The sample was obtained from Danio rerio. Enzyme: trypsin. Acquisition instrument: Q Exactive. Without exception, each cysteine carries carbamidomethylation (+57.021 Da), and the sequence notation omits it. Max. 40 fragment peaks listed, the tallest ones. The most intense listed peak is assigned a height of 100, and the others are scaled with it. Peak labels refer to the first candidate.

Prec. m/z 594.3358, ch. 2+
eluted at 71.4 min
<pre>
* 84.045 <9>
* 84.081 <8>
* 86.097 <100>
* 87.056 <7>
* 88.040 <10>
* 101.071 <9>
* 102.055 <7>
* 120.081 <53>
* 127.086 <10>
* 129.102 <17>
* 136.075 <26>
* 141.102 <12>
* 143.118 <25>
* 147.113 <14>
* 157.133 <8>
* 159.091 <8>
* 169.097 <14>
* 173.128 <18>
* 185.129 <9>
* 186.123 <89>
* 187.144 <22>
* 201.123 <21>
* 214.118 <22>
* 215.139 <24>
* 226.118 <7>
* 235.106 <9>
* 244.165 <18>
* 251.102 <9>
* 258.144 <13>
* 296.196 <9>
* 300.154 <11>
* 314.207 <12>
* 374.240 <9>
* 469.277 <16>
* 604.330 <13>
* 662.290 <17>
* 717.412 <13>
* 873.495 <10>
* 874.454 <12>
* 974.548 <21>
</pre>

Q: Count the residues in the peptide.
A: 11 residues long.

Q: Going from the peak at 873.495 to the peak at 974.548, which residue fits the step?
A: gap=101.053; residue=threonine (T); residue mass=101.048

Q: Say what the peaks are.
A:
  86.097 Imm-L/I
  186.123 a2
  215.139 int. IT
  187.144 int. IT-CO
  214.118 b2
  201.123 int. VT
  974.548 y9
  173.128 int. VT-CO
  129.102 y1-H2O
  147.113 y1
  258.144 int. VTG
  604.330 y5
  717.412 y6
  314.207 int. VIT
  873.495 y8
  84.045 Imm-E-H2O
  374.240 y3
  296.196 int. VIT-H2O
  84.081 Imm-K-NH3
  102.055 Imm-E
  87.056 a1

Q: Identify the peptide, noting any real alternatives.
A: NVTGVITENIK
P(correct): 99%

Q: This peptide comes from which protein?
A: Titin isoform X1 (ttn.1, A0AC58GHJ4), residues 24156 to 24166.

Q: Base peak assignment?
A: The peak at m/z 86.097 comes from Imm-L/I, that is, the immonium ion of leucine or isoleucine.